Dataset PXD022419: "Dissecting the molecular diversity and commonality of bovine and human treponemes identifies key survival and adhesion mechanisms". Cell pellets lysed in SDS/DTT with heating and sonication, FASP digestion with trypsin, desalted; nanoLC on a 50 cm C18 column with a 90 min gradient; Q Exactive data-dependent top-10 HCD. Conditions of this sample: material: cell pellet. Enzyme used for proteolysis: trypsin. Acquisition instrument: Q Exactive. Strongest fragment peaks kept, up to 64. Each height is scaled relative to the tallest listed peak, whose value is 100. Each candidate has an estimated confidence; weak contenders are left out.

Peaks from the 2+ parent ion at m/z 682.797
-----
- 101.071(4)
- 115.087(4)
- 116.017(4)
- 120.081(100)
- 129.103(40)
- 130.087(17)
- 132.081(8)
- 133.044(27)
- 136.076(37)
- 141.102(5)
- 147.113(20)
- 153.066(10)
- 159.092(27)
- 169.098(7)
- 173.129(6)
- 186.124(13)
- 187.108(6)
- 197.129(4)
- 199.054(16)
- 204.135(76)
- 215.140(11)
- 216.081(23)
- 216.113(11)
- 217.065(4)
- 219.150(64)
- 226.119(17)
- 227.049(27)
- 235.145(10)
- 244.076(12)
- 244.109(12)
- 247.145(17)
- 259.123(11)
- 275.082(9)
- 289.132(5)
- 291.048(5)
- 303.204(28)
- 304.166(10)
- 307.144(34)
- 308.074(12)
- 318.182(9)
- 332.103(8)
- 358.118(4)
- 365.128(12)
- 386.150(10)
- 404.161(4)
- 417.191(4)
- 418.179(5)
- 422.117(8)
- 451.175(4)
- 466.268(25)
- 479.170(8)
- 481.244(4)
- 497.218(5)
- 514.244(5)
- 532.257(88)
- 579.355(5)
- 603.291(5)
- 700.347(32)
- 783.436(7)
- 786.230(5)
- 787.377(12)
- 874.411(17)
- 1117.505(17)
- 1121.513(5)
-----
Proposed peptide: C[Carbamidomethyl]M[Oxidation]NC[Carbamidomethyl]GFIYVGK 0.99
Mods: carbamidomethylation on C1, oxidation on M2 and carbamidomethylation on C4; Monoisotopic mass: 1363.5723 Da; Cleavages seen: 8 of 10; From protein: Rubrerythrin (rbr, A0A0B7GXI4); Precursor neutral mass: 1363.579 Da; Residues the ladder does not order: C1-M2, G5-F6
Annotation:
-----
- 101.071(4) = ?
- 115.087(4) = ?
- 116.017(4) = ?
- 120.081(100) = F immonium
- 129.103(40) = y1-H2O
- 130.087(17) = y1-NH3
- 132.081(8) = ?
- 133.044(27) = a1
- 136.076(37) = Y immonium
- 141.102(5) = ?
- 147.113(20) = y1
- 153.066(10) = ?
- 159.092(27) = ?
- 169.098(7) = ?
- 173.129(6) = ?
- 186.124(13) = y2-H2O
- 187.108(6) = y2-NH3
- 197.129(4) = ?
- 199.054(16) = ?
- 204.135(76) = y2
- 215.140(11) = ?
- 216.081(23) = ?
- 216.113(11) = ?
- 217.065(4) = ?
- 219.150(64) = ?
- 226.119(17) = ?
- 227.049(27) = ?
- 235.145(10) = ?
- 244.076(12) = b2-CH4SO
- 244.109(12) = ?
- 247.145(17) = ?
- 259.123(11) = ?
- 275.082(9) = ?
- 289.132(5) = ?
- 291.048(5) = ?
- 303.204(28) = y3
- 304.166(10) = ?
- 307.144(34) = ?
- 308.074(12) = b2
- 318.182(9) = int. GFI
- 332.103(8) = int. NC[Carbamidomethyl]G
- 358.118(4) = b3-CH4SO
- 365.128(12) = int. C[Carbamidomethyl]GF
- 386.150(10) = ?
- 404.161(4) = ?
- 417.191(4) = ?
- 418.179(5) = ?
- 422.117(8) = b3
- 451.175(4) = ?
- 466.268(25) = y4
- 479.170(8) = int. NC[Carbamidomethyl]GF
- 481.244(4) = int. GFIY
- 497.218(5) = ?
- 514.244(5) = ?
- 532.257(88) = ?
- 579.355(5) = y5
- 603.291(5) = ?
- 700.347(32) = ?
- 783.436(7) = y7
- 786.230(5) = b6
- 787.377(12) = ?
- 874.411(17) = ?
- 1117.505(17) = ?
- 1121.513(5) = ?
-----